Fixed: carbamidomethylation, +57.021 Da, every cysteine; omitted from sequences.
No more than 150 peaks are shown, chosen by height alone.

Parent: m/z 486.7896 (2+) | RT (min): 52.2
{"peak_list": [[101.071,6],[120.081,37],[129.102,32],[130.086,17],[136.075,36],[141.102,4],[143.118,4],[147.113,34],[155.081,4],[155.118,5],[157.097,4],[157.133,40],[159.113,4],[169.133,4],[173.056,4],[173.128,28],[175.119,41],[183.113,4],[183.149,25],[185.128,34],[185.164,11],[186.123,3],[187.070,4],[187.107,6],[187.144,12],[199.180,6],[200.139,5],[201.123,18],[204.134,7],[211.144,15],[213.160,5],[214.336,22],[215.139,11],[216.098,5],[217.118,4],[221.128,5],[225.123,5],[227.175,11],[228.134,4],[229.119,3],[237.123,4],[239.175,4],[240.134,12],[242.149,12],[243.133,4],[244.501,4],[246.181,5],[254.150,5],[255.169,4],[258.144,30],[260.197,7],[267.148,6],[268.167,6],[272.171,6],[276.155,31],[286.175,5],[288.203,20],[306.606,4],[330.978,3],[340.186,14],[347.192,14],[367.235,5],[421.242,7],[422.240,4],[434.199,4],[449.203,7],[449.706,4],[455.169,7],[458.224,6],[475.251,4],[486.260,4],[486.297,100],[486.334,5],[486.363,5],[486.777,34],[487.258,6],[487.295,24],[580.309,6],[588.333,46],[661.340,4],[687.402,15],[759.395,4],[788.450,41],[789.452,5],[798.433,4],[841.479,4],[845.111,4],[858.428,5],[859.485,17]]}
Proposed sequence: LATVLQAEK
Match confidence: 99%
Mods: none
Formula: C43H77N11O14
Error: -0.5 ppm
Share of listed intensity explained: 36%
Backbone bonds with an ion: 8 of 8
Fragment matches: imm Q 101.071; y1-H2O 129.102; y1-NH3 130.086; y1 147.113; a2 157.133; b2 185.128; y2-H2O 258.144; b3-H2O 268.167; y2 276.155; b3 286.175; y3 347.192; b4-H2O 367.235; y8-H2O 2+ 421.242; y4-NH3 458.224; y4 475.251; y5 588.333; y6 687.402; y7 788.450; y7 13C 789.452; y8-H2O 841.479; y8 859.485

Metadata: Enzyme used for proteolysis: trypsin. Source instrument: Q Exactive HF.